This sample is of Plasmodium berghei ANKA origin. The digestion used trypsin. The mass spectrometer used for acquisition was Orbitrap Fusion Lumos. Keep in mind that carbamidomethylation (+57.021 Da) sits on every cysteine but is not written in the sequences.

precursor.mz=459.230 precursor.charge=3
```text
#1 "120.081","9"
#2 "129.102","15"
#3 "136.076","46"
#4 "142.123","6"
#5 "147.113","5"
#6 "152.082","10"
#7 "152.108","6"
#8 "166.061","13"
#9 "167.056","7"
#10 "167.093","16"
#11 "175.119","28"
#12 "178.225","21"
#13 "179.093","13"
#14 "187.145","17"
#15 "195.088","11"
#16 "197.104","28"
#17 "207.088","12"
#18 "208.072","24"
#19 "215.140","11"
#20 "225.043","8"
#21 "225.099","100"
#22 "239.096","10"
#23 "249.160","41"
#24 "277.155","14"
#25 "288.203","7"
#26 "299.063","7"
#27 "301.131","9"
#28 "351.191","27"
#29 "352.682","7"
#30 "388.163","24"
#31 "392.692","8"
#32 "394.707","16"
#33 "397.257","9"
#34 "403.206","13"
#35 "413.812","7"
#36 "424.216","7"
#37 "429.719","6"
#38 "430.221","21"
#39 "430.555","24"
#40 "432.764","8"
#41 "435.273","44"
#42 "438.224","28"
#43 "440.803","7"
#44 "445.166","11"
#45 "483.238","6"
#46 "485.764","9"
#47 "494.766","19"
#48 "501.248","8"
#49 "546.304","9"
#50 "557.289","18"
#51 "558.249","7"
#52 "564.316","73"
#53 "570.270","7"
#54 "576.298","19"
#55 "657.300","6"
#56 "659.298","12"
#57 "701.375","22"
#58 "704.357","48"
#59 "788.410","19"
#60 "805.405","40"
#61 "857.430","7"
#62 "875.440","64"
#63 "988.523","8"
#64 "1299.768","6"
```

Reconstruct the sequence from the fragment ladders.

Precursor m/z 459.230 at 3+ works out to 1374.668 Da neutral mass.

Reading the y ions from the C-terminus, with water plus a proton (19.018) as the start:
y1 175.119: +156.101 = R
y2 288.203: +113.084 = L/I
y3 435.273: +147.070 = F
y4 564.316: +129.043 = E
y5 701.375: +137.059 = H
y6 788.410: +87.035 = S
y7 875.440: +87.030 = S
y8 988.523: +113.083 = L/I
Last y -> MH+ (whole peptide): 387.15 = unidentified residues

b series, read from the N-terminus, beginning at a proton (1.007):
b2 225.099: +224.092 = a gap consistent with H + S
b3 388.163: +163.064 = Y
b4 501.248: +113.085 = L/I

Sequence with mass gaps: {224.092}YLSSHEFLR. Read L as L or I.

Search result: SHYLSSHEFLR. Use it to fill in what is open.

224.092 = SH (calculated 224.091)
Its calculated mass is 1374.668 Da, and the precursor gives 1374.668.

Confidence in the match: 99%
Identified fragments: 225.099 b2, 564.316 y4, 875.440 y7, 136.076 Y immonium, 435.273 y3, 249.160 int(YL-CO), 197.104 a2, 438.224 y7 2+, 175.119 y1, 351.191 y5 2+, 388.163 b3, 430.555 y10 3+ isotope, 701.375 y5, 430.221 y10 3+, 494.766 y8 2+, 576.298 y9 2+, 788.410 y6, 394.707 y6 2+, 277.155 int(YL), 207.088 b2-H2O, 120.081 F immonium, 301.131 int(HY), 546.304 y4-H2O, 485.764 y8-H2O 2+, 988.523 y8, 501.248 b4, 288.203 y2, 857.430 y7-H2O, 570.270 b5-H2O, 483.238 b4-H2O, 657.300 b6-H2O
Likely also present: LTFCHLK (2+, m/z 459.75): 147.113 y1, 215.140 b2, 397.257 y3, 557.289 y4, 659.298 b5, 704.357 y5, 805.405 y6